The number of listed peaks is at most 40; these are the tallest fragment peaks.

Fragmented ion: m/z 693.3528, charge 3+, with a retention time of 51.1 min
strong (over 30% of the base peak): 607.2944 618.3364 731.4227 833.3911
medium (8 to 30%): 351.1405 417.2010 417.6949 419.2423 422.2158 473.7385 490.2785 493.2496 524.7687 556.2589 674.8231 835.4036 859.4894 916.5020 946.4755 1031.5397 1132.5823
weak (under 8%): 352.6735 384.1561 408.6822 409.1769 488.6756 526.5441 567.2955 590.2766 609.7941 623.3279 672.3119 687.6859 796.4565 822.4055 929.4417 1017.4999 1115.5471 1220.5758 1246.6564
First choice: [Carbamidomethyl]-IHNANPELTDGQIQAMLR
Certainty: fair, 65%
Alternative assignments: IH[Carbamidomethyl]NANPELTDGQIQAMLR (speculative, 10%)
Too few site-determining ions to place the modification firmly.
Peak labels (best match): 352.6735 = b6²⁺; 408.6822 = b7-NH3²⁺; 417.2010 = b7²⁺; 419.2423 = y3; 422.2158 = b3; 473.7385 = b8²⁺; 490.2785 = y4; 493.2496 = b4; 556.2589 = internal PELTD; 590.2766 = b5-NH3; 607.2944 = b5; 618.3364 = y5; 623.3279 = y11²⁺; 687.6859 = precursor-NH3³⁺; 731.4227 = y6; 833.3911 = b7; 859.4894 = y7; 916.5020 = y8; 929.4417 = b8-NH3; 946.4755 = b8; 1031.5397 = y9; 1115.5471 = y10-NH3; 1132.5823 = y10

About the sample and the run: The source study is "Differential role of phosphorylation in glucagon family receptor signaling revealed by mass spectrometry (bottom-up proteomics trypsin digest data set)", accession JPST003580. Sample from Homo sapiens. Conditions of this sample: strain: FreeStyle 293-F; material: cells; treatment: biotinylated GCGR agonist; dose: 1 µM; time: 10 min. Digested with trypsin.